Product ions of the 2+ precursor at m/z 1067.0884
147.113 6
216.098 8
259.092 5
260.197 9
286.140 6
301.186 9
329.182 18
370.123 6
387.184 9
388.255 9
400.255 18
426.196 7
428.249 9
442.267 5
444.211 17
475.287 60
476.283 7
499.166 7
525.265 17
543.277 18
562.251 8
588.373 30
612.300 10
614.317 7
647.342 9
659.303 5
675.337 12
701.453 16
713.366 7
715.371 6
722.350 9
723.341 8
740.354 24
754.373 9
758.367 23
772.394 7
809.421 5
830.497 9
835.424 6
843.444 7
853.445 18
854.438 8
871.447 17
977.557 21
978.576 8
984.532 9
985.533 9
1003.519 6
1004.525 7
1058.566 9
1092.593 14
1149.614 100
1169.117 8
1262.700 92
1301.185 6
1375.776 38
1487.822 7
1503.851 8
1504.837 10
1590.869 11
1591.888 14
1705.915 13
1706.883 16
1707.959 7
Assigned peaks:
147.11: y1+ +K
260.20: y2+ +L
388.26: y3+ +Q
475.29: y4+ +S
588.37: y5+ +I
701.45: y6+ +I
830.50: y7+ +E
977.56: y8+ +F
1092.59: y9+ +D
1149.61: y10+ +G
1262.70: y11+ +L
1375.78: y12+ +I
1503.85: y13+ +Q
1590.87: y14+ +S
1705.92: y15+ +D
853.45: y15++
428.25: b5+
543.28: b6+ +D
758.37: b8+ +SQ
871.45: b9+ +I
984.53: b10+ +L
525.27: b6-H2O+
612.30: b7-H2O+
740.35: b8-H2O+
854.44: b9-NH3+
400.26: a5+
1058.57: parent-NH3++
216.10: int. SQ
286.14: int. GLD
329.18: int. SQI
387.18: int. TGLD
442.27: int. SQIL
444.21: int. LDSQ
985.53: b10+ iso1
Candidate: VGTGLDSQILGDFEIISQLK [very likely, 90%]
Mods: none; Calculated monoisotopic mass: 2132.1365 Da; Precursor mass error: +12.1 ppm; Bonds covered: 15 of 19; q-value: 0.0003; Source protein: Glutamyl-tRNA reductase (hemA, F0R9N9); Position in protein: 107-126; Observed mass: 2132.162 Da; Stretches of unproven order: V1-L5

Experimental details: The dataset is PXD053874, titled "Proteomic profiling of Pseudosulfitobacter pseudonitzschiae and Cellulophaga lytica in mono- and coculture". The study's record names Cellulophaga lytica and Pseudosulfitobacter pseudonitzschiae. Experimental condition: material: cells from agar colonies; medium: RMAR agar (1.2% agar). Protease used: trypsin. Run on Orbitrap Exploris 480, fragmented with HCD.